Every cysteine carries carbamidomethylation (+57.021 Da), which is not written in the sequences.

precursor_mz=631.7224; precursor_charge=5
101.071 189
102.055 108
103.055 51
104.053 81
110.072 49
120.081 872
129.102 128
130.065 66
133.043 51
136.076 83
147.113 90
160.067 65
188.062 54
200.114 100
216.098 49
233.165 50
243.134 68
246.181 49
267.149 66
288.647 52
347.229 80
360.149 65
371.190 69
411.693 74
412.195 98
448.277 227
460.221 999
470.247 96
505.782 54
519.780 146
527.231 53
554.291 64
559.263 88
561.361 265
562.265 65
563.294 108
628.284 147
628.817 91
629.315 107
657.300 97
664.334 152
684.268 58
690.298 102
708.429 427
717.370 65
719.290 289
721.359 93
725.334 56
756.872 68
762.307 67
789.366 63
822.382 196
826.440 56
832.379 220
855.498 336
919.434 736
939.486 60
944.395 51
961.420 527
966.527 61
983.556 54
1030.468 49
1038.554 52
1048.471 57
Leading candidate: LKHYGPGWVSMANAGKDTNGSQFFITTVK
Confidence: confident, 99%
Modified residues: none | Formula: C143H216N38O41S | Calculated mass: 3153.5706 Da | Precursor error: +1.6 ppm | Cleavages seen: 15 of 28 | From protein: Peptidyl-prolyl cis-trans isomerase B (PPIB, P23284) | Residues: 130-158 | Taxon: Homo sapiens | Observed mass: 3153.576 Da
Ions assigned: y1 147.11 | y2 246.18 | y3 347.23 | y4 448.28 | y5 561.36 | y6 708.43 | y7 855.50 | y8 983.56 | b8 939.49 | b8²⁺ 470.25 | b9 1038.55 | b9²⁺ 519.78 | b10²⁺ 563.29 | b11²⁺ 628.82 | b12²⁺ 664.33 | b13²⁺ 721.36 | b14²⁺ 756.87 | y1-H2O 129.10 | y8-NH3 966.53 | b10-H2O²⁺ 554.29 | internal-TNGS 360.15 | immonium Q 101.07 | immonium M 104.05 | immonium H 110.07 | immonium F 120.08 | immonium Y 136.08 | b11²⁺ M+1 629.32

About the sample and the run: Sample organism: Homo sapiens. Sample details: extract: whole proteome; method: triplex SILAC (light/medium/heavy), basic reversed-phase fractionation, Q Exactive; silac mix: light DMSO, medium lenalidomide 1 uM, heavy lenalidomide 10 uM; fraction: 05. The proteins underwent trypsin digestion. The method of fragmentation was HCD.